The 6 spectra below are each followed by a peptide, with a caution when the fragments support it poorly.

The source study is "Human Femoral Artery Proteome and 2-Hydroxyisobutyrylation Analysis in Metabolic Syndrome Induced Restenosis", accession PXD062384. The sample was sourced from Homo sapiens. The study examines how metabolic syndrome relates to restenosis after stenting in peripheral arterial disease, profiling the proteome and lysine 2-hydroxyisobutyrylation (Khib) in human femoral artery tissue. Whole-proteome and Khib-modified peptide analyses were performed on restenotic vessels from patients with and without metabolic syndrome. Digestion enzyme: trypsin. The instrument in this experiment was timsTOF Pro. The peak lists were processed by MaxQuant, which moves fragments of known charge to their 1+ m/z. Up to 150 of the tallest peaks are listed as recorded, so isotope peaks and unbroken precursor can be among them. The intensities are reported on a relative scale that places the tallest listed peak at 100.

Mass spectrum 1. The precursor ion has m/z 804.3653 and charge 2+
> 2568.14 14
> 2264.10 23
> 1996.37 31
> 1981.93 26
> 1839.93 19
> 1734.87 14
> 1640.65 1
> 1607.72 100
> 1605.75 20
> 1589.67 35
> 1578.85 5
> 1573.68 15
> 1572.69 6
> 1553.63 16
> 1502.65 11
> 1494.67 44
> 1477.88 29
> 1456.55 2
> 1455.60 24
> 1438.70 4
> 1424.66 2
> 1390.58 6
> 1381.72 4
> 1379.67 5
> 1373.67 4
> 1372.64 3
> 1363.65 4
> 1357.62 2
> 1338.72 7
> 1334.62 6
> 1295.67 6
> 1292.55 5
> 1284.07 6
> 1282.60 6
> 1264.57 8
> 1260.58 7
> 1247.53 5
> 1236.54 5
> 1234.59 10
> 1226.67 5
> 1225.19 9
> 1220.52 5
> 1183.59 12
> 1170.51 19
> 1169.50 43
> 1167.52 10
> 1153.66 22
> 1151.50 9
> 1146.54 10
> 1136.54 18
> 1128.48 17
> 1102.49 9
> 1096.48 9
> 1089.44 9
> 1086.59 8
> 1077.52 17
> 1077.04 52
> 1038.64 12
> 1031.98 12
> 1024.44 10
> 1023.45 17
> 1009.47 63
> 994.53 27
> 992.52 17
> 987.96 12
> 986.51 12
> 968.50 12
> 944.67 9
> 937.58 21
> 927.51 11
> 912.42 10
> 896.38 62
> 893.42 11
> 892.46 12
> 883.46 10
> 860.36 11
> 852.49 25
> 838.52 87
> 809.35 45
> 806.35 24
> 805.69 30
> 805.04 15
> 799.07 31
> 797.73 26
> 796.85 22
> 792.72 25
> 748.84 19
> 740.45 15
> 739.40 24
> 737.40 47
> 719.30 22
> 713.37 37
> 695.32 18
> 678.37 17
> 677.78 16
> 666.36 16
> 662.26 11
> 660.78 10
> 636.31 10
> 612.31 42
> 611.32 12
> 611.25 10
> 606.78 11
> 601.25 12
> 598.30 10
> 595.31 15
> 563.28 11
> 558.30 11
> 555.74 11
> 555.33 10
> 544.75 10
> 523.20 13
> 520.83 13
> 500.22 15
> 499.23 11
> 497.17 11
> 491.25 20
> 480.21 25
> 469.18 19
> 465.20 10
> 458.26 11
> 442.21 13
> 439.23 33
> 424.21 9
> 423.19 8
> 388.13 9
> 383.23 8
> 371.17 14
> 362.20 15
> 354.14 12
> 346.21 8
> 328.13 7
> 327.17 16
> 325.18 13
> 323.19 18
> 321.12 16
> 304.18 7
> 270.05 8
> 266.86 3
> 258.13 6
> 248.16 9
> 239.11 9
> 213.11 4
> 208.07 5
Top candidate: NPNIC(+57.02)LSGTC(+57.02)ENTK
Estimated probability: 90%
Protein's organism: Homo sapiens
Ion assignments: y2 at 248.16, y3 at 362.20, b4 at 439.23, y4 at 491.25, b6-NH3 at 695.32, y7 at 809.35, y8 at 896.38, y9 at 1009.47, y10-H2O at 1151.50, y10 at 1169.50, y11-H2O at 1264.57, parent at 1607.72

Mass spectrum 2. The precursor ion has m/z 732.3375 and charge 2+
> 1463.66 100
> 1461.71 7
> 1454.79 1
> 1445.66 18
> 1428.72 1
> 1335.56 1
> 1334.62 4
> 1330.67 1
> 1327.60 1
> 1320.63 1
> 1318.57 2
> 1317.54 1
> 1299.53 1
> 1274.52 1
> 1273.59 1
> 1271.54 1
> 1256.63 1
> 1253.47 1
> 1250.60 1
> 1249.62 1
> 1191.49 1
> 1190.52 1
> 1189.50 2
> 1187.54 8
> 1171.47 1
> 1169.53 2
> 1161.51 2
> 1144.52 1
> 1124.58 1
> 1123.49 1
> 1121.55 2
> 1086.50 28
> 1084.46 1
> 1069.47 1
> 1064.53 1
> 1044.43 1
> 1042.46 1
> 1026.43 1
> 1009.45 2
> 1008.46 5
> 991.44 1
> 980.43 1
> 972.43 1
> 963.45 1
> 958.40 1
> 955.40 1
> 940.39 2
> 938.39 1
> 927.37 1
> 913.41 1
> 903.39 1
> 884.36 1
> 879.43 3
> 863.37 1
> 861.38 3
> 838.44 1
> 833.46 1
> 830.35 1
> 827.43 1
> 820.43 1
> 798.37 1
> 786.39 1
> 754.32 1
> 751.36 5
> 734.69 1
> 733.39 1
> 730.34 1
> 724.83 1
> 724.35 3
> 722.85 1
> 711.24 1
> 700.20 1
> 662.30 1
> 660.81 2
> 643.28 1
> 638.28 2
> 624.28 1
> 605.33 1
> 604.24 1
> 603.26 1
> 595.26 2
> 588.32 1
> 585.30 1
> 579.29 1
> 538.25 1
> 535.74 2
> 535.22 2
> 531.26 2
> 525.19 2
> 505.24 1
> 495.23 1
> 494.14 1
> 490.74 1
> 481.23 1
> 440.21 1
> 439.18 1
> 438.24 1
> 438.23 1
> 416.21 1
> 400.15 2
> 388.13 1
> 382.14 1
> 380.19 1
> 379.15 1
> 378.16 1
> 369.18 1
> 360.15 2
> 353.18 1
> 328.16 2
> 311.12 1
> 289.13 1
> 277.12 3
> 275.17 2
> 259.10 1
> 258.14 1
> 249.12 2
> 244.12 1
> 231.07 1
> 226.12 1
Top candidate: unidentified

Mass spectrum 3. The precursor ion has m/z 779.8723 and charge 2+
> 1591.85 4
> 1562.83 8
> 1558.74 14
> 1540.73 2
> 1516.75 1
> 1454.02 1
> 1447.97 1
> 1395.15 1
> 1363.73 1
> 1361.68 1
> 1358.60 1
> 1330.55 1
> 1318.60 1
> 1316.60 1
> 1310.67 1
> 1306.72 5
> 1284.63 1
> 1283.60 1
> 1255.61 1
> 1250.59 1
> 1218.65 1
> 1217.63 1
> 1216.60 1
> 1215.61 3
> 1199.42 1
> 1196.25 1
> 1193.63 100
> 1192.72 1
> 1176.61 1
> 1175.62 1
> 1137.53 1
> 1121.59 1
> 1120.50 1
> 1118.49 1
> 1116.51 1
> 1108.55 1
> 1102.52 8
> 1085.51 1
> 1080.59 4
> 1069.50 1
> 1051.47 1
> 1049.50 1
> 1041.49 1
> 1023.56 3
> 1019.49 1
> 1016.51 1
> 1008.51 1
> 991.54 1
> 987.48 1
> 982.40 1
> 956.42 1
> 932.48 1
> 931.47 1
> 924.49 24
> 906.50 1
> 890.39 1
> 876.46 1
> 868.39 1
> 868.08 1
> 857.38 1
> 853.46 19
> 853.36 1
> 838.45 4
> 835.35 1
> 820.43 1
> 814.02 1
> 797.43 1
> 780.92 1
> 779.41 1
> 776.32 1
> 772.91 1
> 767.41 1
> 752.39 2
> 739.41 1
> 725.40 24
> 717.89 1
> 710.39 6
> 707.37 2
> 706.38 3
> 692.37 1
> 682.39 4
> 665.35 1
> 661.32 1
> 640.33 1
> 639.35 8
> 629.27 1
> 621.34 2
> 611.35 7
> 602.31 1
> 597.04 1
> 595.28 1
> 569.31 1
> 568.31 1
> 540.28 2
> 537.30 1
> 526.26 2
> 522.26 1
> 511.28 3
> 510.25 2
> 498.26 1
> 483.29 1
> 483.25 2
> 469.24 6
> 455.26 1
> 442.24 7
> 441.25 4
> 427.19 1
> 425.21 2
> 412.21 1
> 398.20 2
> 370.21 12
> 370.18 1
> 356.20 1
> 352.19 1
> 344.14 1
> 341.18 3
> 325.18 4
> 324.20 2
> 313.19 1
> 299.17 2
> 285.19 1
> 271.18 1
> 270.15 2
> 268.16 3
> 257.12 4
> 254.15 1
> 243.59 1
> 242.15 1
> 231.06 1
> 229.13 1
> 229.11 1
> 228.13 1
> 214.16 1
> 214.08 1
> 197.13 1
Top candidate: not identified

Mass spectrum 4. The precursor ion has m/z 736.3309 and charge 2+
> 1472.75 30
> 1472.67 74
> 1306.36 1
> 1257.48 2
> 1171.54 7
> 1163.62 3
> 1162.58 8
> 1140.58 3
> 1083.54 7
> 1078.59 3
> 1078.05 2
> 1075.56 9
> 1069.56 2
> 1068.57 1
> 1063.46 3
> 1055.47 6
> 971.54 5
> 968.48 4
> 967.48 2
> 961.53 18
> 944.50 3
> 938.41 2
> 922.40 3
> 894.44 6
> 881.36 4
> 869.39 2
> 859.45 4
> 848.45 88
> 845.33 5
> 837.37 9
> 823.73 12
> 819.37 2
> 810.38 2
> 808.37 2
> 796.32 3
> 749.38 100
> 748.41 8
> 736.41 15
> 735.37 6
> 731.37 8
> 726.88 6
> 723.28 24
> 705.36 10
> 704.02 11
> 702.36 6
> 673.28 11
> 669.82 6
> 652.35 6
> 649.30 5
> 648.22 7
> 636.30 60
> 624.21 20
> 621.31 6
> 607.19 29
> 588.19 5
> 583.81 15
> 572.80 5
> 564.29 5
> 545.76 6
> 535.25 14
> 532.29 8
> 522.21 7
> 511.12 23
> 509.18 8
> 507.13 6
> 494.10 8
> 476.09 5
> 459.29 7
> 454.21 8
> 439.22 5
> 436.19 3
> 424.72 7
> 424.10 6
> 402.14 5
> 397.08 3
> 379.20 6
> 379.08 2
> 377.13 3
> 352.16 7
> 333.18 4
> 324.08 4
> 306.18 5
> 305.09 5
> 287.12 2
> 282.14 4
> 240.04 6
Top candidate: C(+119.00)SSNLVLTGSSER
Estimated probability: 85%
Protein's organism: Homo sapiens
Ion assignments: b3-H2O at 379.08, b3 at 397.08, y8++ at 424.72, b4-NH3 at 494.10, b4 at 511.12, y5 at 535.25, y11-H2O++ at 572.80, b5-NH3 at 607.19, b5 at 624.21, y6 at 636.30, b6 at 723.28, y7-H2O at 731.37, y7 at 749.38, y8 at 848.45, y9-NH3 at 944.50, y9 at 961.53, b10-H2O at 1063.46, y10 at 1075.56

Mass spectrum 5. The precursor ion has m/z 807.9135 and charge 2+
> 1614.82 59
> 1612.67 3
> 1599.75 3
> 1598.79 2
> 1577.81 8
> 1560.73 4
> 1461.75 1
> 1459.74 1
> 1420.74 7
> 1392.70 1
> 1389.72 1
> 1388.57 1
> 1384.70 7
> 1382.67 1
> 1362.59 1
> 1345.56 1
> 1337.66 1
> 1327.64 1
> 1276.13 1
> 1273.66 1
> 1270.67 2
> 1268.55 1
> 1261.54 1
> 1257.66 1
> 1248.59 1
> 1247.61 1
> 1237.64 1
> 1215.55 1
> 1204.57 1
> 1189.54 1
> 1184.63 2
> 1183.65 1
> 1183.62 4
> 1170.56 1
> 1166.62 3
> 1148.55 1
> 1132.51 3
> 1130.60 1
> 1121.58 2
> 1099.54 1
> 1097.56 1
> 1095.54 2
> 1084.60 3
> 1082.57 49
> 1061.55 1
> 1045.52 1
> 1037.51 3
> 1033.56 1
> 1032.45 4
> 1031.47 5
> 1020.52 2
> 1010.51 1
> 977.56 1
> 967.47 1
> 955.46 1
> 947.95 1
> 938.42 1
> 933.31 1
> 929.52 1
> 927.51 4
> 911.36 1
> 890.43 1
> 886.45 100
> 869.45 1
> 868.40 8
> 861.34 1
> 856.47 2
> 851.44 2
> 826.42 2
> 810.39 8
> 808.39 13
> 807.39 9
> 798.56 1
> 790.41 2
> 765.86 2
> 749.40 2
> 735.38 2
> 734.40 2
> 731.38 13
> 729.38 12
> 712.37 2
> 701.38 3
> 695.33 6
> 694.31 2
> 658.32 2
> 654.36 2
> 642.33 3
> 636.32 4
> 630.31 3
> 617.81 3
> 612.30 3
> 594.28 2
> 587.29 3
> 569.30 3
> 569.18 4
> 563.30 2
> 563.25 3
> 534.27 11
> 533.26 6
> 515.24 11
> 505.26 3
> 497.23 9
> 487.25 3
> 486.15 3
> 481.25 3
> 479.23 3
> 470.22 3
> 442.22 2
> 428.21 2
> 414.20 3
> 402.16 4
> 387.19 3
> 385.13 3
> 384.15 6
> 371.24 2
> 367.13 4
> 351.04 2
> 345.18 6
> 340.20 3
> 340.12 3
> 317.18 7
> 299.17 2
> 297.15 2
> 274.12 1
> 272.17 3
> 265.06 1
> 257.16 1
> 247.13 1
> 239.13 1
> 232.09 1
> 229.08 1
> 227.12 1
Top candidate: SSGLSTPVPPSAGHLAH
Estimated probability: 99%
Protein's organism: Homo sapiens
Ion assignments: y2 at 227.12, a4 at 317.18, y3 at 340.20, b4 at 345.18, b5-H2O at 414.20, a6 at 505.26, b6-H2O at 515.24, b6 at 533.26, y5 at 534.27, b7-H2O at 612.30, b7 at 630.31, a8 at 701.38, b8 at 729.38, b9 at 826.42, y9 at 886.45, b11 at 1010.51, y11 at 1082.57, y12 at 1183.62, y12 M+1 at 1184.63, y13 at 1270.67, b16 at 1459.74, parent at 1614.82

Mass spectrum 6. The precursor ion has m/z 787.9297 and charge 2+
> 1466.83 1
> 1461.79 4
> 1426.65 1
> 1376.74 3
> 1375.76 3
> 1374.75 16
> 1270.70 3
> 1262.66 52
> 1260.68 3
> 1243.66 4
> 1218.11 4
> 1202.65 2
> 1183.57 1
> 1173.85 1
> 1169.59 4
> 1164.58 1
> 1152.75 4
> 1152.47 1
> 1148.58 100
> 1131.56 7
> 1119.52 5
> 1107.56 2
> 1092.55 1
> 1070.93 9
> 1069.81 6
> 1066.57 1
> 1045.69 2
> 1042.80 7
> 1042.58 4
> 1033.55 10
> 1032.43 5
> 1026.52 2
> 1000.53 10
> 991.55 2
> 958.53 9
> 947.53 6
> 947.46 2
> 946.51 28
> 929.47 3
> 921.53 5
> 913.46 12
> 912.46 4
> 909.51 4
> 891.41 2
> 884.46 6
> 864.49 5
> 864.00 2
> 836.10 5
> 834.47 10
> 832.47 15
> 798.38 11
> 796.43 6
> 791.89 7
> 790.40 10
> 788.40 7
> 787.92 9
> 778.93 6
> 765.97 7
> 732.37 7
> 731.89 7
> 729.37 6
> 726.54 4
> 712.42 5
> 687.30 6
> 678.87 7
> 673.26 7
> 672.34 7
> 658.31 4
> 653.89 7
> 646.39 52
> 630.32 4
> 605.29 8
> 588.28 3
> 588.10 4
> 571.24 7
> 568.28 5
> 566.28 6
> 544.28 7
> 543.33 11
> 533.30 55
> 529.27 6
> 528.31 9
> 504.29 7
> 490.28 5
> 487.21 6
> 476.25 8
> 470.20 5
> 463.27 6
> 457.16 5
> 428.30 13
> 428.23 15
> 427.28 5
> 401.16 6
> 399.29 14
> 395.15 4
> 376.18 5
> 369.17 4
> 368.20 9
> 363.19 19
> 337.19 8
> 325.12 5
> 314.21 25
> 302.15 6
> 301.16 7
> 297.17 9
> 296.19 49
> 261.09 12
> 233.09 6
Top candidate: LSLLN(+0.98)SNWIAVTSR
Estimated probability: 99%
Protein's organism: Homo sapiens
Ion assignments: b3-H2O at 296.19, b3 at 314.21, y3 at 363.19, y5 at 533.30, y10-NH3++ at 566.28, y6 at 646.39, y12-H2O++ at 678.87, parent-H2O++ at 778.93, y7 at 832.47, b8-NH3 at 912.46, b8 at 929.47, y8 at 946.51, y9 at 1033.55, y10-NH3 at 1131.56, y10 at 1148.58, y11-H2O at 1243.66, y12 at 1374.75, y12 M+1 at 1375.76, y13 at 1461.79